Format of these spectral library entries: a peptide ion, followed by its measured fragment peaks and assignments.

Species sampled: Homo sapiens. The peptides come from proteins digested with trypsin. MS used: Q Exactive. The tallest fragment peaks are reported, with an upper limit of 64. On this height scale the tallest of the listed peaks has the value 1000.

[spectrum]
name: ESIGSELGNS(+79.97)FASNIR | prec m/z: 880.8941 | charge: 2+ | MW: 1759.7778
- 369.180 | 140 = b4-H2O
- 387.181 | 121 = b4
- 489.277 | 203 = y4
- 530.776 | 41 = y10-H3PO4 2+
- 560.316 | 153 = y5
- 567.240 | 69
- 633.955 | 106
- 653.317 | 49
- 696.341 | 125
- 707.380 | 84 = y6
- 722.317 | 59
- 737.367 | 178
- 742.356 | 60
- 776.403 | 154 = y7-H3PO4
- 794.317 | 125
- 817.414 | 52
- 831.916 | 68 = precursor-H3PO4 2+
- 849.114 | 203
- 874.422 | 85
- 890.446 | 182 = y8-H3PO4
- 904.478 | 66
- 930.446 | 77
- 947.467 | 1000 = y9-H3PO4
- 964.483 | 62
- 1045.451 | 351 = y9
- 1060.023 | 75
- 1060.548 | 815 = y10-H3PO4
- 1158.525 | 86 = y10
- 1174.620 | 406
- 1189.584 | 230 = y11-H3PO4
- 1276.634 | 248 = y12-H3PO4
- 1333.647 | 502 = y13-H3PO4
- 1384.754 | 154
Estimated probability: 99%